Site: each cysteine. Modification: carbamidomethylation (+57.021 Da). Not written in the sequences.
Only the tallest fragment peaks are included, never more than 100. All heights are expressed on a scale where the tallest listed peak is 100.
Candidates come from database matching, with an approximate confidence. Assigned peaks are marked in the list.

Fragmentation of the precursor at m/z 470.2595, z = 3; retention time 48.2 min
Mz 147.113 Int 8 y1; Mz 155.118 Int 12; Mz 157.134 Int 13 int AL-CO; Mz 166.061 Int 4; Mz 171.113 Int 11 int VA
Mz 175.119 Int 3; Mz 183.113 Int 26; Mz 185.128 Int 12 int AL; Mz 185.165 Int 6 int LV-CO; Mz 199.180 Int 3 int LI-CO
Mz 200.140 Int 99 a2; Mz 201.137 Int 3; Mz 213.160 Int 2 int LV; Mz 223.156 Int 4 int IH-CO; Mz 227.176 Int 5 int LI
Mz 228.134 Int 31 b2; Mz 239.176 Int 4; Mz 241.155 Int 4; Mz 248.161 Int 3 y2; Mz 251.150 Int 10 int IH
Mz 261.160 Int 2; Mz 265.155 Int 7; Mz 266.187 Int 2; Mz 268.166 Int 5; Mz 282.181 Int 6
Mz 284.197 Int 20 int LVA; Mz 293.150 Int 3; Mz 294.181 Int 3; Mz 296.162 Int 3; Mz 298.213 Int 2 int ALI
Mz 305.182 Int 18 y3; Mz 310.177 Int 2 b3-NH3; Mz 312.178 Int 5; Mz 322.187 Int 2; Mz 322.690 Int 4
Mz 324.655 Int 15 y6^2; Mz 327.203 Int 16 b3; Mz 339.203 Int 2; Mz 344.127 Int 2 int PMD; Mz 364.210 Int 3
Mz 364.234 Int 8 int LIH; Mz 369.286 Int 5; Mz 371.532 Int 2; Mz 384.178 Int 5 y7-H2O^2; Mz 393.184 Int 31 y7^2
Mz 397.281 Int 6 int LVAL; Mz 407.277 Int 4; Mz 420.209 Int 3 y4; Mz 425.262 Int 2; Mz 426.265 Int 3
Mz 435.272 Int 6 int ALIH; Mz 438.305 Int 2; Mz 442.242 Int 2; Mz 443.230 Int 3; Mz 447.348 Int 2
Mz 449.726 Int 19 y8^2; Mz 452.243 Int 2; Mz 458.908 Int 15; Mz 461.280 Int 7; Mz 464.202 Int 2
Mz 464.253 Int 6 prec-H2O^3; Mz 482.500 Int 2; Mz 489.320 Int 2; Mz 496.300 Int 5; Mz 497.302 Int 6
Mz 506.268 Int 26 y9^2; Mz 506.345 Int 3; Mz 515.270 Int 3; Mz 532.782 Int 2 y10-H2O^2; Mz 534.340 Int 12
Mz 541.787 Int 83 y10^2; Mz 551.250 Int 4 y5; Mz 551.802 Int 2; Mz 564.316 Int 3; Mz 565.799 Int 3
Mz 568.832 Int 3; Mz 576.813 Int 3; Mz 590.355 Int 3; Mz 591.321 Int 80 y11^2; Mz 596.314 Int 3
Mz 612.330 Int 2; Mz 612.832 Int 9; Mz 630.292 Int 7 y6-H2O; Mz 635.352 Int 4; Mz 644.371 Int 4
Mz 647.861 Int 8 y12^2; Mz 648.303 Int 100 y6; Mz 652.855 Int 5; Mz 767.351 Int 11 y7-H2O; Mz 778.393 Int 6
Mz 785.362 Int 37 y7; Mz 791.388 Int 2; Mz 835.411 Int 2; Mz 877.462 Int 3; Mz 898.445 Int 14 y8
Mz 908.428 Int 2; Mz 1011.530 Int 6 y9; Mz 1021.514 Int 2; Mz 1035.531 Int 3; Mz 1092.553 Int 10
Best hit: NLVALIHPMDGTK (prob. 99%)
Modifications: none | Theoretical neutral mass: 1407.7544 Da | Error: +1.6 ppm | Matched intensity: 74% | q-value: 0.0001 | Neutral mass: 1407.757 Da

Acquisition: Origin (species): Toxoplasma gondii ME49. Proximity-labelling proteomics in Toxoplasma gondii to map protein neighbourhoods of the inner conoid. CF5-TurboID samples were compared with cytosolic TurboID controls, and N- and C-terminal ICAT TurboID fusions were compared with matching controls, with two to three biological replicates each. Sample conditions: extract: streptavidin enrichment of biotinylated proteins, in-gel tryptic digest. Proteolysis was carried out with trypsin.